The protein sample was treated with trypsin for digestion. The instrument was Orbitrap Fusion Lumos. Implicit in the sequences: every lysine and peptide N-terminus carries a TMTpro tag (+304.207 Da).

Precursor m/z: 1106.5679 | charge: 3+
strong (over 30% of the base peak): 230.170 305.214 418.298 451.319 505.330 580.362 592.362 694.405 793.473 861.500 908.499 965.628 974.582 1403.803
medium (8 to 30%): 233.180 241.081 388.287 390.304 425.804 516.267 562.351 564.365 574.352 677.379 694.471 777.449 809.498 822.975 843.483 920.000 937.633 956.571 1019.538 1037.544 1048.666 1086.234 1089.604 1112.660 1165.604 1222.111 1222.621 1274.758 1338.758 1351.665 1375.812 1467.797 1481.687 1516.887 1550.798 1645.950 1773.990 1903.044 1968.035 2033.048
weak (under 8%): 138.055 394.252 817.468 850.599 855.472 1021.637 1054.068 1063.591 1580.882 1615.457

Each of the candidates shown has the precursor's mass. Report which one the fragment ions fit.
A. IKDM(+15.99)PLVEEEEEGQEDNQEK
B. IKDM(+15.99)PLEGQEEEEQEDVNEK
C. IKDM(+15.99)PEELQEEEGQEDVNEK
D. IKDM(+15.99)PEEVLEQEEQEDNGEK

C
Looking at matched b and y ions, we get 7 for A, 12 for B, 17 for C and 9 for D.

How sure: 99%
Identified fragments:
305.21  intact tag
390.30  a_1
418.30  b_1
425.80  b_2++
451.32  y_1
562.35  y_2-H2O
580.36  y_2
677.38  y_3-NH3
694.41  y_3
793.47  y_4
850.60  b_2
908.50  y_5
937.63  a_3
965.63  b_3
1019.54  y_6-H2O
1037.54  y_6
1048.67  b_4-CH4SO
1112.66  b_4
1165.60  y_7
1222.62  y_8
1274.76  b_6-CH4SO
1338.76  b_6
1351.67  y_9
1403.80  b_7-CH4SO
1467.80  b_7
1516.89  b_8-CH4SO
1580.88  b_8
1773.99  b_10-CH4SO